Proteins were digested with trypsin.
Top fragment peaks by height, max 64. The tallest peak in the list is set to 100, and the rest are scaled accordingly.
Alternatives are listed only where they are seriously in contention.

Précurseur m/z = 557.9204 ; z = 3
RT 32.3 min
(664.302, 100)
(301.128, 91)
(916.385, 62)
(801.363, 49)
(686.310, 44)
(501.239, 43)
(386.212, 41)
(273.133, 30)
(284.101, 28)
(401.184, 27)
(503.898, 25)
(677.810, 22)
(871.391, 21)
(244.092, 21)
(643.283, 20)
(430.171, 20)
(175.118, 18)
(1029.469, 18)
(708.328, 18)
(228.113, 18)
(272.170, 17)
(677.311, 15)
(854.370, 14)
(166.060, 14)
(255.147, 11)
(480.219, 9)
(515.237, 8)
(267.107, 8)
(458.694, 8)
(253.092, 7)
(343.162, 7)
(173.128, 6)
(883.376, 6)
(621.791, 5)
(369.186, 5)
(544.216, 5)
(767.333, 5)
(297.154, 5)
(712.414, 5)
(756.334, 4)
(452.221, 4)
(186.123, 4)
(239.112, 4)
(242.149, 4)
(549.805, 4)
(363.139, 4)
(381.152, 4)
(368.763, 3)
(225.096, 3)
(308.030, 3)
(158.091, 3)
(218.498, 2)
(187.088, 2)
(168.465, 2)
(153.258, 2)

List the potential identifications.
1) YHENVIDHYDNPR [99%]

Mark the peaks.
175.118 y1 +R, 272.170 y2 +P, 386.212 y3 +N, 501.239 y4 +D, 664.302 y5 +Y, 801.363 y6 +H, 401.184 y6^2, 916.385 y7 +D, 458.694 y7^2, 1029.469 y8 +I, 515.237 y8^2, 621.791 y10^2 +NV, 686.310 y11^2 +E, 301.128 b2 +YH, 430.171 b3 +E, 544.216 b4 +N, 643.283 b5 +V, 871.391 b7 +ID, 158.091 y1-NH3, 255.147 y2-NH3, 369.186 y3-NH3, 677.311 y11-H2O^2, 677.810 y11-NH3^2, 854.370 b7-NH3, 273.133 a2, 225.096 internal DH-CO, 239.112 internal HE-CO, 244.092 internal EN, 253.092 internal DH, 267.107 internal HE, 343.162 internal ENV, 363.139 internal HEN-H2O, 381.152 internal HEN, 480.219 internal HENV

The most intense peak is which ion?
The ion y5 accounts for m/z 664.302: the last 5 residues (YDNPR), charge 1+.